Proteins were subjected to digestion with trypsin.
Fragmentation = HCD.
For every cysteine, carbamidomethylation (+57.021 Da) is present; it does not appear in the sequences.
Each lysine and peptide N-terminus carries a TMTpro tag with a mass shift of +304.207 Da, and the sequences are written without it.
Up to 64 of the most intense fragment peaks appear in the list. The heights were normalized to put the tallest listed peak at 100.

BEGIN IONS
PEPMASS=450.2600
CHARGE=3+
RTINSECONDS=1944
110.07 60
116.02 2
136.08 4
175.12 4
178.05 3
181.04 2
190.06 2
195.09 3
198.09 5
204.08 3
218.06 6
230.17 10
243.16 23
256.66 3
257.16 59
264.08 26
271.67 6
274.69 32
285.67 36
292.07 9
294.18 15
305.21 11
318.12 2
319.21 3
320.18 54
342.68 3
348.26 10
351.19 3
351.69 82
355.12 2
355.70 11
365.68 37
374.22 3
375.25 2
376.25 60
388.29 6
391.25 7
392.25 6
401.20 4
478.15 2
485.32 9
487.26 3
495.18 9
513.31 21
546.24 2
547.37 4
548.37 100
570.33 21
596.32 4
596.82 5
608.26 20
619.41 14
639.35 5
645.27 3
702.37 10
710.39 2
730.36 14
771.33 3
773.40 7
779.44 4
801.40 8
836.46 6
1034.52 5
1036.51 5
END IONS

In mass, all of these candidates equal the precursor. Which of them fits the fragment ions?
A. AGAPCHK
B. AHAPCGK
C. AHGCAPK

Answer: C, AHGCAPK.

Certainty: 0.98
Explained peaks: {"immonium H": 110.07, "internal-GC-CO": 190.06, "internal-HG": 195.09, "internal-GC": 218.06, "b2^2": 257.16, "y2^2": 274.69, "b3^2": 285.67, "whole tag": 305.21, "a1": 348.26, "internal-HGC": 355.12, "b4^2": 365.68, "b1": 376.25, "b5^2": 401.20, "a2": 485.32, "y6^2": 487.26, "b2": 513.31, "y2": 548.37, "b3": 570.33, "y3": 619.41, "a4": 702.37, "b4": 730.36, "a5": 773.40, "y4": 779.44, "b5": 801.40, "y5": 836.46}